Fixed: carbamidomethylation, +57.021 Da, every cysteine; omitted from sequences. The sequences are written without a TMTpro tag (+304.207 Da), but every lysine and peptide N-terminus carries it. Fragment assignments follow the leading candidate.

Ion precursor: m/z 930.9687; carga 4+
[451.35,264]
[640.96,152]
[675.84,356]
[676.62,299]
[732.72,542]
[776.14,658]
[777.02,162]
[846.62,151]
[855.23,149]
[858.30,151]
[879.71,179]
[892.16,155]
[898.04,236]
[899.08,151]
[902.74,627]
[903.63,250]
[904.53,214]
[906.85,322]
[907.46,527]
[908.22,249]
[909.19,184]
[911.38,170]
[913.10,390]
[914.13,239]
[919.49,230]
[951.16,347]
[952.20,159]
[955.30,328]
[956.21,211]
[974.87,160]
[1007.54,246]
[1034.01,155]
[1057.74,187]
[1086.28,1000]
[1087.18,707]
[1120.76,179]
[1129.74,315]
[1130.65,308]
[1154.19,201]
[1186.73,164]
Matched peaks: 879.71: b(5) | 898.04: y(16)-H2O^2 | 906.85: y(16)^2 | 955.30: b(16)^2 | 1007.54: y(8) | 1057.74: y(19)^2 | 1086.28: y(20)^2 | 1129.74: y(21)^2
Proposed sequence: LFQVSTLDAALSGTLSGVEGFTSQEDQEMLSR
Confidence: 0.60
Lower-ranked matches: none
Observed mass: 3719.846 Da

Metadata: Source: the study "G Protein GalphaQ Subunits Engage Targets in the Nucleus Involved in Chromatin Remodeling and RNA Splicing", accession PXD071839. The sample originates from Homo sapiens. Sample details: strain: HEK293A; material: cells; extract: streptavidin pulldown of biotinylated proteins; multiplexed conditions: Galphaq(Q209L)-TurboID, Galphaq(wild type)-TurboID, TurboID-CaaX control. Proteins were subjected to digestion with trypsin. Setup: Orbitrap Fusion, CID. Fragments were measured at unit resolution, so match them within 0.5 m/z.